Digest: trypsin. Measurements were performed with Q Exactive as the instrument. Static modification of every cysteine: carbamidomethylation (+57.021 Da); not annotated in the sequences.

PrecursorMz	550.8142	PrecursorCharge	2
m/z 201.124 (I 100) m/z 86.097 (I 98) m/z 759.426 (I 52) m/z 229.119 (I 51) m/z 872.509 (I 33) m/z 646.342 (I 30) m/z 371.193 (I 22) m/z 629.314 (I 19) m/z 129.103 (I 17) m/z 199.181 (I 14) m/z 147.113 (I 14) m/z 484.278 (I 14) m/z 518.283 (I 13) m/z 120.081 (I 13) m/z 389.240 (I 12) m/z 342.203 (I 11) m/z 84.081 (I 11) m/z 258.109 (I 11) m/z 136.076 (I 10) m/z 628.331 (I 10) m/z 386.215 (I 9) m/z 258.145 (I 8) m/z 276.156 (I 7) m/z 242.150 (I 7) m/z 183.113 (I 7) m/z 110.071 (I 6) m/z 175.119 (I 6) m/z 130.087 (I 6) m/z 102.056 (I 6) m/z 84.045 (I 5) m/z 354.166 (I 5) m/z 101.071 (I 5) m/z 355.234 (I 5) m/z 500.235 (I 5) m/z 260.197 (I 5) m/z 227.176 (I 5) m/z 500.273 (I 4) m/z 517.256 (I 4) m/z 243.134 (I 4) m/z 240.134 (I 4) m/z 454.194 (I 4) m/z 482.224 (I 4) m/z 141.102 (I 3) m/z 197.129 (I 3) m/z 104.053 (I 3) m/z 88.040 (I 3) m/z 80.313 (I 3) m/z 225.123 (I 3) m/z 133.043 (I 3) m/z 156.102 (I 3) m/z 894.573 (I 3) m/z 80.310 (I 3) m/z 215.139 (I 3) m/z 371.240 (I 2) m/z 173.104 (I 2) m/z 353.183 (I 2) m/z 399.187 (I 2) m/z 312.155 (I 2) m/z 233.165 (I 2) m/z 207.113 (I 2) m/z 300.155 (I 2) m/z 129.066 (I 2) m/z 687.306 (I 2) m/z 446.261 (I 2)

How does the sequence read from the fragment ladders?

The precursor appears at m/z 550.8142 with charge 2+; its neutral mass is 1099.614 Da.

Series: y; read from: C-terminus; start: water plus a proton (19.018):
y1 147.113: +128.095 = K
y2 276.156: +129.043 = E
y3 389.240: +113.084 = L/I
y4 518.283: +129.043 = E
y5 646.342: +128.059 = Q
y6 759.426: +113.084 = L/I
y7 872.509: +113.083 = L/I
Subtract the last y ion from the whole peptide (MH+): 228.11 = a gap, perhaps D + L/I, or E + V, or M + P

b series | from N-terminus | start H+ (1.007):
b2 229.119: +228.112 = a gap, perhaps D + L/I, or E + V, or M + P
b3 342.203: +113.084 = L/I

That gives [228.112]LLQELEK; these steps do not settle the rest. L is written for L/I.

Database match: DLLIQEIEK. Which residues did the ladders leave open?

Gap 228.112 -> DL (228.111)
Total: 1099.612 Da calculated, 1099.614 Da from the precursor.

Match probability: 99%
Fragment matches:
84.045 → E-H2O immonium
84.081 → K-NH3 immonium
86.097 → L/I immonium
88.040 → a1
101.071 → Q immonium
102.056 → E immonium
129.103 → y1-H2O
130.087 → y1-NH3
147.113 → y1
199.181 → internal LL-CO
201.124 → a2
215.139 → internal EI-CO
225.123 → internal EI-H2O
227.176 → internal LL
229.119 → b2
242.150 → internal IQ
243.134 → internal EI
258.109 → internal QE
258.145 → y2-H2O
276.156 → y2
342.203 → b3
353.183 → internal IQE-H2O
355.234 → internal LIQ
371.193 → internal IQE
389.240 → y3
484.278 → internal LIQE
500.235 → internal QEIE
500.273 → y4-H2O
518.283 → y4
628.331 → y5-H2O
629.314 → y5-NH3
646.342 → y5
759.426 → y6
872.509 → y7